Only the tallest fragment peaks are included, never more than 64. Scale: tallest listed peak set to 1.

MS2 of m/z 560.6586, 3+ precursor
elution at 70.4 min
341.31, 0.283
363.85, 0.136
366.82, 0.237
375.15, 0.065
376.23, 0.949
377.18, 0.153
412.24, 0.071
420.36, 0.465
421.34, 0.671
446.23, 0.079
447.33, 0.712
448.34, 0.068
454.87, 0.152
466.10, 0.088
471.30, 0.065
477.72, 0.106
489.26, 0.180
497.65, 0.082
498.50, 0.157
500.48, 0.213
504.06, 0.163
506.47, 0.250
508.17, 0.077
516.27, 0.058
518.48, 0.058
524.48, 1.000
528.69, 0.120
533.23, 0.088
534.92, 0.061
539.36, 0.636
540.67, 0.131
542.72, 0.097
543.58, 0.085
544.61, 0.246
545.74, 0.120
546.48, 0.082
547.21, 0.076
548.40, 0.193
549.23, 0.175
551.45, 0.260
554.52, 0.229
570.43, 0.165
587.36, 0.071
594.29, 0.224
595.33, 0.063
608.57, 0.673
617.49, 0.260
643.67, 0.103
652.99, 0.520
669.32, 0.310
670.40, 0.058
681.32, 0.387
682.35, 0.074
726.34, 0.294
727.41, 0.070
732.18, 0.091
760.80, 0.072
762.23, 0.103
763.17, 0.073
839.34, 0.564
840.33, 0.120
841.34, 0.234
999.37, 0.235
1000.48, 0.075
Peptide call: (tmt)-QIVVGIC(cam)SM(ox)AK(tmt)
Reliability: 99%
Mods: a TMT 6/10/11-plex tag on the N-terminus, carbamidomethylation on C7, oxidation on M9 and a TMT 6/10/11-plex tag on K11
Calculated monoisotopic mass: 1678.9516 Da
Error: +1.4 ppm
Intensity explained: 61%
Bonds covered: 9 of 10
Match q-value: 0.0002
Source protein: Inositol hexakisphosphate and diphosphoinositol-pentakisphosphate kinase 2 (PPIP5K2, O43314)
Residues: 43-53
Taxon: Homo sapiens
Stretches of unproven order: Q1-I2
Assigned peaks: 341.31 [y4^2] | 363.85 [b5^2] | 376.23 [y1] | 377.18 [y1 M+1] | 420.36 [b6^2] | 421.34 [y5^2] | 447.33 [y2] | 448.34 [y2 M+1] | 471.30 [b2] | 477.72 [y6^2] | 500.48 [b7^2] | 506.47 [y7^2] | 534.92 [b8-H2O^2] | 570.43 [b3] | 594.29 [y3] | 595.33 [y3 M+1] | 608.57 [b9-H2O^2] | 617.49 [b9^2] | 652.99 [b10^2] | 669.32 [b4] | 670.40 [b4 M+1] | 681.32 [y4] | 682.35 [y4 M+1] | 726.34 [b5] | 727.41 [b5 M+1] | 839.34 [b6] | 840.33 [b6 M+1] | 841.34 [y5] | 999.37 [b7] | 1000.48 [b7 M+1]

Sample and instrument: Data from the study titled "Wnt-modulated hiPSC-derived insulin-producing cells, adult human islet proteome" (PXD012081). The sample analysed here came from Homo sapiens. Experimental condition: run type: fraction series; material: hiPSC-derived pancreatic endocrine cells and adult pancreatic islets (mixed in TMT pool); extract: basic pH reversed-phase peptide fraction. The proteins were cleaved with trypsin. Measured on Orbitrap Fusion (CID). Fragment tolerance: 0.5 m/z.